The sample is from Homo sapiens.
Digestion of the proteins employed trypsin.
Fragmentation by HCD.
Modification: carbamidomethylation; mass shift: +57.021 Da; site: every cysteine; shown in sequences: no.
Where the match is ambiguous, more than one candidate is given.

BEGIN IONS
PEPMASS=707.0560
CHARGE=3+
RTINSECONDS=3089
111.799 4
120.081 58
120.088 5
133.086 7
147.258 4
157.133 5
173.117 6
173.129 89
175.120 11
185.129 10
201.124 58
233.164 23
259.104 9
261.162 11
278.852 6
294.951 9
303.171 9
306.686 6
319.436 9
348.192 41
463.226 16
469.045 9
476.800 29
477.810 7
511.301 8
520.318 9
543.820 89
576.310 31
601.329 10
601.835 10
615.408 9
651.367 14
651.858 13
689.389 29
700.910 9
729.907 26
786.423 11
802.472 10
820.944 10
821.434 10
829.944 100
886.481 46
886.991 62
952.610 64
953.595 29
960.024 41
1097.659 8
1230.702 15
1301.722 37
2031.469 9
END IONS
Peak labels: y1 +R (175.120); y4 +SSN (463.226); y5 +L (576.310); y6 +L (689.389); y7 +L (802.472); y11 (1230.702); y12 +A (1301.722); y12^2 (651.367); y13^2 +V (700.910); y15^2 +NG (786.423); y16^2 +S (829.944); y17^2 +L (886.481); y18^2 +F (960.024); b2 +SL (201.124); b3 +F (348.192); y16-H2O^2 (820.944); y16-NH3^2 (821.434); a2 (173.129); int(LF-CO) (233.164); int(SNG) (259.104); int(LF) (261.162); F immonium (120.081)
Proposed sequence: SLFLSNGVAANDKLLLSSNR (99%)
Precursor error: +1.3 ppm; Matched intensity: 59%; Cleavages seen: 12 of 19; Protein match: Dual specificity protein phosphatase 21 (DUSP21, Q9H596); Location: 28-47; Taxon: Homo sapiens; Precursor neutral mass: 2118.146 Da